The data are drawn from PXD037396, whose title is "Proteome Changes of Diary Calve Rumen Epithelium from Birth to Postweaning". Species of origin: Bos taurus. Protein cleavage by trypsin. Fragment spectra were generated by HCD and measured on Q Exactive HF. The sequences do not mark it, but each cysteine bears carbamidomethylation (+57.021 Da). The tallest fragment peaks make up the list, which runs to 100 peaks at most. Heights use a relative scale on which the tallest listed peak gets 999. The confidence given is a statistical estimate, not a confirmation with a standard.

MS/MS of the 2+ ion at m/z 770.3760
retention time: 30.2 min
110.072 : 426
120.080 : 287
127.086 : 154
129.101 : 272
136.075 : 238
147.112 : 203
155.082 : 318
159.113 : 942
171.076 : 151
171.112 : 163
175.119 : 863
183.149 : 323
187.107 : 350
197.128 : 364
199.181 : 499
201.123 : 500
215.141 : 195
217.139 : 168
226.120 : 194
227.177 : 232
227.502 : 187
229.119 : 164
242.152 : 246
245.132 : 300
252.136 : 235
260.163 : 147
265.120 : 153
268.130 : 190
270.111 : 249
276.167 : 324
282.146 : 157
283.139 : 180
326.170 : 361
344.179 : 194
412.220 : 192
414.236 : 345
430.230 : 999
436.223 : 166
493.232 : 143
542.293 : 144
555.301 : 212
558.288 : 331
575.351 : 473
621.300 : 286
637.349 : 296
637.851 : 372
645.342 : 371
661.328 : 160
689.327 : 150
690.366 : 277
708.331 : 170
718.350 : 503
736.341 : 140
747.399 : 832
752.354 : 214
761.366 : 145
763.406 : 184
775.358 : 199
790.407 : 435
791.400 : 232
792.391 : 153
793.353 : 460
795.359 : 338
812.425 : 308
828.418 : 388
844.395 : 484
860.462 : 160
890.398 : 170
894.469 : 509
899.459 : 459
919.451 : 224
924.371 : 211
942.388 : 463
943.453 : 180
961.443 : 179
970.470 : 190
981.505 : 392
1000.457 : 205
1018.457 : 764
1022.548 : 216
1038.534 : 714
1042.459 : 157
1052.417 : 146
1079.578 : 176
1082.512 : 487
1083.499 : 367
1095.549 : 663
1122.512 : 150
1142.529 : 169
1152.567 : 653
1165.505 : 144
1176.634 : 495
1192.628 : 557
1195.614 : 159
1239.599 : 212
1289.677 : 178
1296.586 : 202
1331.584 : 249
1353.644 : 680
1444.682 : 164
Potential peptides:
1) SVGGSGGGSFGDSLVTR | high, 99%
Elemental formula: C63H102N20O25 | Calculated mass: 1538.7325 Da | Matched intensity: 32% | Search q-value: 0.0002 | Protein: Prelamin-A/C (LMNA, A0AAA9SIS5) | Order not shown by the fragments: S1-V2
Annotation:
159.113 a2
175.119 y1
747.399 y7
1038.534 y10
1353.644 y15
1095.549 y11
1152.567 y12
894.469 y8
718.350 y16-17(2+)
575.351 y5
793.353 b10
981.505 y9
187.107 b2
276.167 y2
120.080 imm. F
690.366 y6
1239.599 y13
226.120 b3-18
283.139 b4-18
1052.417 b13
761.366 p-18(2+)
1165.505 b14